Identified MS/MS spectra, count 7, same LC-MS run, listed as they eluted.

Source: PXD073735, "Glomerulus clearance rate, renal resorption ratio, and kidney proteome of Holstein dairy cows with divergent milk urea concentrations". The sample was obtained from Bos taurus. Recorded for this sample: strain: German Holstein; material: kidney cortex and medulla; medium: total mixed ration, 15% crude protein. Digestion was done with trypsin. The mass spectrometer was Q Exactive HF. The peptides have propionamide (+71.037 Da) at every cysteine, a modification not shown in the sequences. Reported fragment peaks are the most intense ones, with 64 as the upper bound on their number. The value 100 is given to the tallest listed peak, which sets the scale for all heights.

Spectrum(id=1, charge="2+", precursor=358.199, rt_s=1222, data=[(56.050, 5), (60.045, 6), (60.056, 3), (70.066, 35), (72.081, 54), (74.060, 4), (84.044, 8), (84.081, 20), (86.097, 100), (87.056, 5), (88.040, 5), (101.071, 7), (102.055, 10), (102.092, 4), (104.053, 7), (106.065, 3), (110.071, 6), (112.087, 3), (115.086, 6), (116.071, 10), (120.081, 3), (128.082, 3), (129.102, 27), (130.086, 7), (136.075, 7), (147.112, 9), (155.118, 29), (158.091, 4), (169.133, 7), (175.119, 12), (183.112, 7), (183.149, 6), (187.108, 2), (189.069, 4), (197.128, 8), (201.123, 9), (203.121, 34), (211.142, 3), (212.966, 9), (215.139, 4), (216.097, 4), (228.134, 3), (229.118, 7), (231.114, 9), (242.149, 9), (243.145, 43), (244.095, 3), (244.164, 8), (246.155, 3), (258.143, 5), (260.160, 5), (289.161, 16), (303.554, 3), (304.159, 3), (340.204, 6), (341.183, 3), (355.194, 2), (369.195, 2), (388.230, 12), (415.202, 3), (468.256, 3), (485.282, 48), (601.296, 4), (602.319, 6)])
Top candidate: VMPVGGR
Probability: 90%
Fragment assignments:
- y1, 175.119
- y3, 289.161
- y4, 388.230
- y5, 485.282
- y5²⁺, 243.145
- b2, 231.114
- y1-NH3, 158.091
- y5-NH3, 468.256
- a2, 203.121
- imm. P, 70.066
- imm. V, 72.081
- imm. M, 104.053
- imm. R-NH3, 112.087

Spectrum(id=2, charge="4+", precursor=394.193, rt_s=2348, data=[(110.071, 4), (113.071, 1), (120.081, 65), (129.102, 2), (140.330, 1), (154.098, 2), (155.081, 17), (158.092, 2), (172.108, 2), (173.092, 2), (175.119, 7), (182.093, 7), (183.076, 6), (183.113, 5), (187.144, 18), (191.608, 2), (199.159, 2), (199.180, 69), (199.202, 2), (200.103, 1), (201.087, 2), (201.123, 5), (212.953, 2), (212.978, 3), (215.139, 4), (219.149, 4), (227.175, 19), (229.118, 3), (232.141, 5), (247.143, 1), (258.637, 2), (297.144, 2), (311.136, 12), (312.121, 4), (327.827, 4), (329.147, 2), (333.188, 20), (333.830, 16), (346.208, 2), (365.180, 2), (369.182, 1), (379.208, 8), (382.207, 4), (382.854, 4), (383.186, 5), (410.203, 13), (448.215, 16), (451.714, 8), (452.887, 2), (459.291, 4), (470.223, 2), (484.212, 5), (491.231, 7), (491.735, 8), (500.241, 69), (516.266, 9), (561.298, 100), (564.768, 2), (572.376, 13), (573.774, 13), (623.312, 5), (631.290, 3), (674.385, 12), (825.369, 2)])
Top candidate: QAEVFPDRDHFGR
Probability: 99%
Fragment assignments:
- y1, 175.119
- y2, 232.141
- y3, 379.208
- y4, 516.266
- y4²⁺, 258.637
- y5, 631.290
- y7²⁺, 451.714
- y8²⁺, 500.241
- y8³⁺, 333.830
- y9²⁺, 573.774
- y9³⁺, 382.854
- y10²⁺, 623.312
- b2, 200.103
- b3, 329.147
- b11³⁺, 448.215
- y1-NH3, 158.092
- y8-H2O²⁺, 491.231
- y8-NH3²⁺, 491.735
- y9-H2O²⁺, 564.768
- b2-H2O, 182.093
- b2-NH3, 183.076
- b3-H2O, 311.136
- b3-NH3, 312.121
- b4-H2O, 410.203
- a2, 172.108
- internal-AE-CO, 173.092
- internal-AE, 201.087
- internal-EV-CO, 201.123
- internal-VF-CO, 219.149
- internal-EV, 229.118
- internal-VF, 247.143
- internal-PDRD, 484.212
- imm. H, 110.071
- imm. F, 120.081
- y9³⁺ M+1, 383.186

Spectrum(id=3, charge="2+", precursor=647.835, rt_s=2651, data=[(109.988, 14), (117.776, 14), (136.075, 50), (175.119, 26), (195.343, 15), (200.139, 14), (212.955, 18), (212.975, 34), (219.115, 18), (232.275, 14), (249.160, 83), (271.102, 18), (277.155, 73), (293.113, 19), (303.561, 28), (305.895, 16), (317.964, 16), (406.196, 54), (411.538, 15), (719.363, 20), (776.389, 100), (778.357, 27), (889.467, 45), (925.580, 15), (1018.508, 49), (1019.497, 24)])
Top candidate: LYEIGAGTSEVR
Probability: 90%
Fragment assignments:
- y1, 175.119
- y7, 719.363
- y8, 776.389
- y9, 889.467
- y10, 1018.508
- b2, 277.155
- b3, 406.196
- a2, 249.160
- internal-YE, 293.113
- imm. Y, 136.075

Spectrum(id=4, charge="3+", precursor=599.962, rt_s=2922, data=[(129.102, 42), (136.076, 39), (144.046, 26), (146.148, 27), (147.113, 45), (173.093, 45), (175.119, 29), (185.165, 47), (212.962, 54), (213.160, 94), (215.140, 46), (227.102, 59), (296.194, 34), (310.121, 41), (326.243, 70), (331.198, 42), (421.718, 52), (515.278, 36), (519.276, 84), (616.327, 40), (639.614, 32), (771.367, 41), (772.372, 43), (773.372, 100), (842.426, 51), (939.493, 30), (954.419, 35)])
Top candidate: TLEPEASLDPETPSPSK
Probability: 90%
Fragment assignments:
- y1, 147.113
- y3, 331.198
- y5, 515.278
- y6, 616.327
- y8, 842.426
- y8²⁺, 421.718
- b2, 215.140
- y1-H2O, 129.102

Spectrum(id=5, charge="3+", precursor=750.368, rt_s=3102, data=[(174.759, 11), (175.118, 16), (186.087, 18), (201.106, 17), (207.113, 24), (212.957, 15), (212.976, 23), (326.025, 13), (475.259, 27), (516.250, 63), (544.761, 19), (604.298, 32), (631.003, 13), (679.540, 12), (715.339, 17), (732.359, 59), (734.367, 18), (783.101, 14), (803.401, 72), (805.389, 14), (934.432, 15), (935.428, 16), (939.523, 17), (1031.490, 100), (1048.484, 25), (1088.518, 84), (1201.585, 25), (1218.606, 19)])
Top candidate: AYKEELEGQLGPMAQETQAR
Probability: 99%
Fragment assignments:
- y1, 175.118
- y4, 475.259
- y5, 604.298
- y6, 732.359
- y7, 803.401
- y8, 934.432
- y9, 1031.490
- y9²⁺, 516.250
- y10, 1088.518
- y10²⁺, 544.761
- y11, 1201.585
- b6, 734.367
- b9, 1048.484
- b11, 1218.606
- y6-NH3, 715.339
- y17-NH3²⁺, 935.428
- a2, 207.113
- internal-GQ, 186.087

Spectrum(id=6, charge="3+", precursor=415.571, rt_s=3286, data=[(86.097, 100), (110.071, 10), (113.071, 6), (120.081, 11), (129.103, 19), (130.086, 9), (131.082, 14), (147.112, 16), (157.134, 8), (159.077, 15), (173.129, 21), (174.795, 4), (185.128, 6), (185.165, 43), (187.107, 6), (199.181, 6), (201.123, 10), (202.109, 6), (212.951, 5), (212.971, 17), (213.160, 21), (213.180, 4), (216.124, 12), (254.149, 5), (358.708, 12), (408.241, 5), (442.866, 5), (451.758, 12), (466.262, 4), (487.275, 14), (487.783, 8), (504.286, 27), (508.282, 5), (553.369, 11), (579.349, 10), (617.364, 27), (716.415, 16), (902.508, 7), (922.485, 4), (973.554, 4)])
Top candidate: ASLASVHLFTAK
Probability: 99%
Fragment assignments:
- y1, 147.112
- y4, 466.262
- y5, 579.349
- y6, 716.415
- y6²⁺, 358.708
- y7²⁺, 408.241
- y8, 902.508
- y8²⁺, 451.758
- y9, 973.554
- y9²⁺, 487.275
- b2, 159.077
- y1-H2O, 129.103
- y1-NH3, 130.086
- y2-NH3, 201.123
- b3-H2O, 254.149
- a2, 131.082
- internal-LA-CO, 157.134
- internal-LA, 185.128
- internal-SV, 187.107
- imm. L/I, 86.097
- imm. H, 110.071
- imm. F, 120.081

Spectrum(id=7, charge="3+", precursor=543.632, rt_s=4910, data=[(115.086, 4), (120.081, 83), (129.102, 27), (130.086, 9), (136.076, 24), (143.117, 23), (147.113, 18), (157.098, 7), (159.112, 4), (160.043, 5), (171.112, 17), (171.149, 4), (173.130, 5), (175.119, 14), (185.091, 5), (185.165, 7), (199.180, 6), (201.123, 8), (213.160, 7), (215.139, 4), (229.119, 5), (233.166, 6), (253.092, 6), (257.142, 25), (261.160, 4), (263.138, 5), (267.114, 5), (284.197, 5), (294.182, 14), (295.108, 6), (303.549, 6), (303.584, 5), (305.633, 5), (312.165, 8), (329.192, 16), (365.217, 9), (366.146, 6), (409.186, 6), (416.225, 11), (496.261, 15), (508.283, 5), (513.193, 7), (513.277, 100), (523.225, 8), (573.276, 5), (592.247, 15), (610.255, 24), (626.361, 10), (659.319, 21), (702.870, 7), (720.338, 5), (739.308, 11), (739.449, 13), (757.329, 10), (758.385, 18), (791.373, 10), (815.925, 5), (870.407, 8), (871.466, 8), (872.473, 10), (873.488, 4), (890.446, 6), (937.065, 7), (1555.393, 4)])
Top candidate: AVIFDMGGVLLPSPGR
Probability: 99%
Fragment assignments:
- y1, 175.119
- y3, 329.192
- y4, 416.225
- y5, 513.277
- y5²⁺, 257.142
- y6, 626.361
- y7, 739.449
- b2, 171.112
- b3, 284.197
- b8, 791.373
- b9, 890.446
- y3-NH3, 312.165
- b6-H2O, 659.319
- a2, 143.117
- internal-GV-CO, 129.102
- internal-GV, 157.098
- internal-PS, 185.091
- internal-VI-CO, 185.165
- internal-VI, 213.160
- internal-IF-CO, 233.166
- internal-IF, 261.160
- imm. F, 120.081